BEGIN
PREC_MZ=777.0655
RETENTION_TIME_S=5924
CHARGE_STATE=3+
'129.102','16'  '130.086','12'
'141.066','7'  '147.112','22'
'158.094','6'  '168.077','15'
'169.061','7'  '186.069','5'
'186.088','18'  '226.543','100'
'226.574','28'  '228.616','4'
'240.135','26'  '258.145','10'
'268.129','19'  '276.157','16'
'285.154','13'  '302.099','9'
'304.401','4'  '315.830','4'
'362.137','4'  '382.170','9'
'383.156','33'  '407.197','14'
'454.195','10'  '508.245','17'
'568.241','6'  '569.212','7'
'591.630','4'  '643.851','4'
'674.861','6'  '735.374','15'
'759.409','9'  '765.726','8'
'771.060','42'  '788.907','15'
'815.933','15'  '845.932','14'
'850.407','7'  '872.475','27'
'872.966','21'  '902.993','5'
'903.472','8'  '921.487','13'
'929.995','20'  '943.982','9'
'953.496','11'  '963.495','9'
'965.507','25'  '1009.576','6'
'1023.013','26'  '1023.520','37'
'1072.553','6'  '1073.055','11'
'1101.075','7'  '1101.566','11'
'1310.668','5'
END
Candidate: QGVDADINGLRQVLDNLTMEK (confidence 99%)
Modified residues: none
Monoisotopic mass: 2328.1744 Da
Matched intensity: 68%
Cleavages seen: 14 of 20
Protein match: Keratin, type I cytoskeletal 9 (KRT9, P35527)
Neutral mass: 2328.175 Da
Residues the ladder does not order: N8-V13, N16-L17
Ions assigned:
129.102  y(1)-18
130.086  y(1)-17
147.112  y(1)
158.094  a(2)
168.077  b(2)-18
169.061  b(2)-17
186.088  b(2)
258.145  y(2)-18
268.129  b(3)-17
276.157  y(2)
285.154  b(3)
302.099  int(DAD)
362.137  int(TME)
382.170  b(4)-18
383.156  b(4)-17
407.197  y(3)
454.195  b(5)-17
508.245  y(4)
568.241  b(6)-18
569.212  b(6)-17
674.861  b(13)-18(2+)
735.374  y(6)
771.060  prec-18(3+)
788.907  b(15)-18(2+)
815.933  y(14)(2+)
845.932  b(16)-18(2+)
850.407  y(7)
872.475  y(15)(2+)
921.487  y(16)-17(2+)
929.995  y(16)(2+)
953.496  b(18)-17(2+)
963.495  y(8)
965.507  y(17)(2+)
1023.013  y(18)(2+)
1023.520  y(18)(2+) isotope
1072.553  y(19)(2+)
1073.055  y(19)(2+) isotope
1101.075  y(20)(2+)

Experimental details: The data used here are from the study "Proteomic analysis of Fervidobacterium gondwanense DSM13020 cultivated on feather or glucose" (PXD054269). Sample origin: Fervidobacterium gondwanense DSM 13020. Sample conditions: strain: DSM 13020; genome: CP126501. Proteolysis: trypsin. Measurements were performed with Orbitrap Exploris 480 as the instrument.